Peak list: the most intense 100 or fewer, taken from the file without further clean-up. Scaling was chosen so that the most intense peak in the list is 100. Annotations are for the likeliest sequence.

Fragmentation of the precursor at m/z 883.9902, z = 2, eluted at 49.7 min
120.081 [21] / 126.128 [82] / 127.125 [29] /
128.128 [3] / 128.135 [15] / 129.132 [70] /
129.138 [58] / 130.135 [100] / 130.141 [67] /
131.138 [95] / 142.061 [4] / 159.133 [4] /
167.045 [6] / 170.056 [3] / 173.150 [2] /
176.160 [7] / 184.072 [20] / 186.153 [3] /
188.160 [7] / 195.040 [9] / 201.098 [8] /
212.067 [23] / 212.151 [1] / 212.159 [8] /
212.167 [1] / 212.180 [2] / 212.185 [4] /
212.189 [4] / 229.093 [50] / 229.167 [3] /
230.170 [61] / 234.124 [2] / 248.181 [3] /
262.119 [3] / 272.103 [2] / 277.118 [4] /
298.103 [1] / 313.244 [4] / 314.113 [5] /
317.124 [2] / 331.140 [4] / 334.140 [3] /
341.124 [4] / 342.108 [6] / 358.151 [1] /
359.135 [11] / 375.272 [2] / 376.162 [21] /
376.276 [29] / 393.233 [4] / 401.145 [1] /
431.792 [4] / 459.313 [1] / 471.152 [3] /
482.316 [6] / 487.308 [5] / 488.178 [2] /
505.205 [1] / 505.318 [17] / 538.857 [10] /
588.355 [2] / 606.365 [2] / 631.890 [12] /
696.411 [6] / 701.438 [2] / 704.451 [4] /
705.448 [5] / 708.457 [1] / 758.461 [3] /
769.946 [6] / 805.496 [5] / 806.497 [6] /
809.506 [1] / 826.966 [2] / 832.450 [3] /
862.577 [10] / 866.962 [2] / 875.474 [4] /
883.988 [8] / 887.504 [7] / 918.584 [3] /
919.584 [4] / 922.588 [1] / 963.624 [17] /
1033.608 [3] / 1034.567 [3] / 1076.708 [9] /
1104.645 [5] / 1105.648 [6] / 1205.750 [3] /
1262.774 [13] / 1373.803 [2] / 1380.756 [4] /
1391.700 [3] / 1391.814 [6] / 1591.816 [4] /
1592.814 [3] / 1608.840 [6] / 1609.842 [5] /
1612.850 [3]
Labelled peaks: 376.276 -> y1 +K[TMT6plex], 505.318 -> y2 +E, 862.577 -> y3 +K[TMT6plex], 963.624 -> y4 +T, 1076.708 -> y5 +I, 538.857 -> y5++, 1205.750 -> y6 +E, 1262.774 -> y7 +G, 631.890 -> y7++, 1391.814 -> y8 +E, 696.411 -> y8++, 769.946 -> y9++ +F, 826.966 -> y10++ +N, 229.093 -> b2 +NN, 376.162 -> b3 +F, 505.205 -> b4 +E, 1391.700 -> b10, 487.308 -> y2-H2O, 1373.803 -> y8-H2O, 212.067 -> b2-NH3, 358.151 -> b3-H2O, 359.135 -> b3-NH3, 488.178 -> b4-NH3, 201.098 -> a2, 875.474 -> parent-NH3++, 883.988 -> parent++, 234.124 -> internal NF-CO, 262.119 -> internal NF, 277.118 -> internal FE, 334.140 -> internal FEG, 459.313 -> internal TK[TMT6plex], 588.355 -> internal TK[TMT6plex]E, 701.438 -> internal EITK[TMT6plex], 120.081 -> immonium F, 230.170 -> intact tag, 126.128 -> tag reporter, 127.125 -> tag reporter, 128.128 -> tag reporter, 128.135 -> tag reporter, 129.132 -> tag reporter, 129.138 -> tag reporter, 130.135 -> tag reporter, 130.141 -> tag reporter, 131.138 -> tag reporter
Putative peptide: NNFEGEITK[TMT6plex]EK[TMT6plex] (high)
From protein: Protein disulfide-isomerase (P4hb, P09103); Location: 216-226; Taxon: Mus musculus; Measured neutral mass: 1765.966 Da

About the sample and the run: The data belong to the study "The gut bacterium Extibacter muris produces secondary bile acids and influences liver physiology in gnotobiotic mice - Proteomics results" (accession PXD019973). The sample is from Mus musculus. Recorded for this sample: material: liver. enzyme=trypsin. Acquisition instrument: Q Exactive HF.